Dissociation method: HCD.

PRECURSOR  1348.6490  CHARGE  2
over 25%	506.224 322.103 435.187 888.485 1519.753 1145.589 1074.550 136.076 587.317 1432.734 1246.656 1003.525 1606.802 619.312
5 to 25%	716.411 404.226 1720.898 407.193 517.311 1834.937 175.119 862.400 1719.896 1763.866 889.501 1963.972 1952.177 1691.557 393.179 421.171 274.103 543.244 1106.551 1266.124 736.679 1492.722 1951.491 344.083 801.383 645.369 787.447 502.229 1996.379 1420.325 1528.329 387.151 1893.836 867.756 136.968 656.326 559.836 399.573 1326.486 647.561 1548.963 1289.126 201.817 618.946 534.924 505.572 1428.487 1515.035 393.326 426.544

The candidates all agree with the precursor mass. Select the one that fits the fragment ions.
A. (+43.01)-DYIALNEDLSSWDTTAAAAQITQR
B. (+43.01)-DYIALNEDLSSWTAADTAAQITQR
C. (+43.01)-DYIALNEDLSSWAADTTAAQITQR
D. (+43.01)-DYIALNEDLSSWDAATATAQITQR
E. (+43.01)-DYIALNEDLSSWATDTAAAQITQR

Option B. How many b and y ions match? 17 for A, 21 for B, 18 for C, 17 for D and 18 for E.

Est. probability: 99%
Explained peaks:
b4	506.224
b2	322.103
b3	435.187
y8	888.485
y14	1519.753
y11	1145.589
y10	1074.550
immonium Y	136.076
y13	1432.734
y12	1246.656
y9	1003.525
y15	1606.802
b5	619.312
y6	716.411
y3	404.226
y16 iso1	1720.898
a3	407.193
y4	517.311
y1	175.119
b7	862.400
y16	1719.896
y18	1963.972
y5	645.369
y7	787.447